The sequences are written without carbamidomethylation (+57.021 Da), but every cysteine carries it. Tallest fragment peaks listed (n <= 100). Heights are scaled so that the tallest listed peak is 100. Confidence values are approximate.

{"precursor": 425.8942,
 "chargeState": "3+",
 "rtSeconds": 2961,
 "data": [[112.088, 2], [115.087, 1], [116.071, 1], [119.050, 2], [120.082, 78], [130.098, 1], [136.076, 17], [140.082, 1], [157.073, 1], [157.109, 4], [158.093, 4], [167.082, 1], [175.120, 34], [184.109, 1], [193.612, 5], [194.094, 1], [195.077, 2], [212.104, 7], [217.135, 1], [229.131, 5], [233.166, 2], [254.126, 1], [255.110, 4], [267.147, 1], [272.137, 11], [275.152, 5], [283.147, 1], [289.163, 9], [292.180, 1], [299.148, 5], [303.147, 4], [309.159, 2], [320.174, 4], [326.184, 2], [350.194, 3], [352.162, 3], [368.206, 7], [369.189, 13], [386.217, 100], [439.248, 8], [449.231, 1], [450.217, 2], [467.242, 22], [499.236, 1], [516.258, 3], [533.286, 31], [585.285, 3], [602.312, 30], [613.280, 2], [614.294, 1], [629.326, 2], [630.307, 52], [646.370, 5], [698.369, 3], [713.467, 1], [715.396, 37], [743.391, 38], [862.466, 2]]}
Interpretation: RYFYLFPNR
Confidence: high, 99%
Elemental formula: C63H86N16O13
Calculated monoisotopic mass: 1274.6560 Da
Share of listed intensity explained: 90%
Neutral mass: 1274.661 Da
Residues whose order the peaks leave open: R1-Y2
Ions assigned: y3+ = 386.217, imm(F) = 120.082, b4+ = 630.307, b5+ = 743.391, a5+ = 715.396, y1+ = 175.120, y4+ = 533.286, a4+ = 602.312, b3+ = 467.242, imm(Y) = 136.076, y3-NH3+ = 369.189, y2-NH3+ = 272.137, y2+ = 289.163, a3+ = 439.248, y3-H2O+ = 368.206, PN internal = 212.104, y5+ = 646.370, y3++ = 193.612, y1-NH3+ = 158.093, b2+ = 320.174, y1-H2O+ = 157.109, b2-NH3+ = 303.147, y4-NH3+ = 516.258, b3-NH3+ = 450.217, imm(R-NH3) = 112.088, b4-NH3+ = 613.280, a2+ = 292.180, b3-H2O+ = 449.231, PN-CO internal = 184.109, y4++ = 267.147

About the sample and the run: organism=Homo sapiens. Enzymatic digestion was performed using trypsin. Dissociation method: HCD.